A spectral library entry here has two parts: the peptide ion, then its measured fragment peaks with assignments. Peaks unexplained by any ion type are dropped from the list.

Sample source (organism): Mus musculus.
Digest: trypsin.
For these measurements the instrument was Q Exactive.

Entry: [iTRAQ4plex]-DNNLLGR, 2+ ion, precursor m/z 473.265
• 112.087 [9] immonium R-NH3
• 145.109 [14] intact tag
• 157.109 [4] y1-H2O
• 158.092 [27] y1-NH3
• 175.119 [64] y1
• 215.114 [20] y2-NH3
• 229.093 [13] internal NN
• 232.140 [19] y2
• 260.136 [41] b1
• 328.198 [12] y3-NH3
• 342.177 [14] internal NNL
• 345.224 [21] y3
• 346.184 [5] a2
• 374.180 [14] b2
• 458.309 [19] y4
• 460.227 [16] a3
• 464.260 [7] precursor-H2O 2+
• 464.752 [19] precursor-NH3 2+
• 471.195 [4] b3-NH3
• 488.222 [100] b3
• 555.327 [9] y5-NH3
• 572.352 [21] y5
• 573.311 [24] a4
• 584.282 [3] b4-NH3
• 601.307 [51] b4
• 669.368 [18] y6-NH3
• 686.394 [86] y6
• 697.365 [6] b5-NH3
• 714.390 [7] b5
Conf.: 0.99